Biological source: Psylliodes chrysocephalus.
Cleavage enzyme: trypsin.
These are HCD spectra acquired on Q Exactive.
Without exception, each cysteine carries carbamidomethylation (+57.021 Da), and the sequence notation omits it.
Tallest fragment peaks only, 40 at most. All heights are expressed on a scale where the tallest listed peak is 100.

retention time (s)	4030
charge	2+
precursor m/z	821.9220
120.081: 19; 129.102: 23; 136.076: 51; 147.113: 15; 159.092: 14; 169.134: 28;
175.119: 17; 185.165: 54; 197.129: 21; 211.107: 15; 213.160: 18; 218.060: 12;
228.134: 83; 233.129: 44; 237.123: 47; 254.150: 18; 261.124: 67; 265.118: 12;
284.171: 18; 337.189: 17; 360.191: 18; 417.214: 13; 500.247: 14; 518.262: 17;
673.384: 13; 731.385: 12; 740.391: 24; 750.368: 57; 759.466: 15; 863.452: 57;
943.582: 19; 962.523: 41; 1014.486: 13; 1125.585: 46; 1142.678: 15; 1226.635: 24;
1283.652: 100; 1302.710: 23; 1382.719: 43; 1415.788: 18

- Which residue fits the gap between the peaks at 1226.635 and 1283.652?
  Here the gap is 57.017, a match for glycine (G) with its residue mass of 57.021.

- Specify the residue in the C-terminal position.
  Arginine (R).

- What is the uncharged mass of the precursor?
  It comes to 1641.829 Da, via (m/z − 1.00728) × 2.

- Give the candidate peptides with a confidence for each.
  YPVGTYVIGQFGWR
Est. probability: 99%

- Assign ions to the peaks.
  y11 at 1283.652, b2 at 261.124, y6 at 750.368, y7 at 863.452, internal-VI-CO at 185.165, imm Y at 136.076, internal-TY-CO at 237.123, y9 at 1125.585, a2 at 233.129, y12 at 1382.719, y8 at 962.523, internal-PV-CO at 169.134, y13++ at 740.391, y10 at 1226.635, internal-PV at 197.129, imm F at 120.081, internal-PVG at 254.150, b3 at 360.191, internal-VI at 213.160, y1 at 175.119, b5 at 518.262, imm W at 159.092, b5-H2O at 500.247, b4 at 417.214, internal-TY at 265.118, y13-H2O++ at 731.385